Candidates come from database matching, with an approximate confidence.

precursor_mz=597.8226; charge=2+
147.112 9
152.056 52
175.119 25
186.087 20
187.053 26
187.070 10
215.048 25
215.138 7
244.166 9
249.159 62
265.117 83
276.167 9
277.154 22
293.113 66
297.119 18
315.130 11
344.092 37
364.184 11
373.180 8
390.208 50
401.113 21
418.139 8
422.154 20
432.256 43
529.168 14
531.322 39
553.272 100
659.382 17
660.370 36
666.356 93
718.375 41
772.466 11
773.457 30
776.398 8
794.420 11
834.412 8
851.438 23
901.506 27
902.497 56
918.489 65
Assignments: {"147.112": "y1 +K", "718.375": "y6", "918.489": "y8 +SI", "277.154": "b2 +LY", "364.184": "b3 +S", "249.159": "a2"}
Candidates:
  LYSISQELNK: 0.90
Modified residues: none
Calculated monoisotopic mass: 1193.6292 Da
Share of listed intensity explained: 17%
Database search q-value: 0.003
Residues whose order the peaks leave open: L1-Y2, S5-N9

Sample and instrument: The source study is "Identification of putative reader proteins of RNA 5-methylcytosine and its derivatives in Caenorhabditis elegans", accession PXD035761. Sample source (organism): Caenorhabditis elegans. Recorded for this sample: material: whole worm lysate, RNA bait pulldown; time: gravid adult; medium: NGM plates with E. coli HB101. The sample was digested using trypsin. The peptides were measured on Q Exactive. Fragment peaks have been charge-reduced to 1+ wherever their charge could be determined.